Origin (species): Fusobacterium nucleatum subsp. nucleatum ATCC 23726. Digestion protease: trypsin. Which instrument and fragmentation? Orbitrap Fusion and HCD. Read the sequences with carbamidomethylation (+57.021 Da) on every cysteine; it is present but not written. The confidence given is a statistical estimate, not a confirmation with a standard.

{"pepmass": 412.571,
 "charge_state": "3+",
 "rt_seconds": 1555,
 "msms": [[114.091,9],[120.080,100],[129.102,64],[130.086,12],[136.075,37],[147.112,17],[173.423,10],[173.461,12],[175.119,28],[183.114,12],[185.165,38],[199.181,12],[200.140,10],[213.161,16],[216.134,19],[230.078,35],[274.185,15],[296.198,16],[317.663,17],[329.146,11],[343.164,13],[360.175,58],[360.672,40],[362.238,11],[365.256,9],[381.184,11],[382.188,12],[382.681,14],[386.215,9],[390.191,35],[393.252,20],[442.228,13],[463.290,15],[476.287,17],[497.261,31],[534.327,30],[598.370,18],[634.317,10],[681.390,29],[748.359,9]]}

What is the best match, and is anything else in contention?
  LVDNIFATSKK (very strong, 99%)

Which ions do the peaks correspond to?
- 120.080: imm(F)
- 129.102: y1-H2O+
- 185.165: a2+
- 534.327: y5+
- 681.390: y6+
- 147.112: y1+
- 213.161: b2+
- 463.290: y4+
- 442.228: b4+
- 130.086: y1-NH3+
- 362.238: y3+
- 329.146: internal-VDN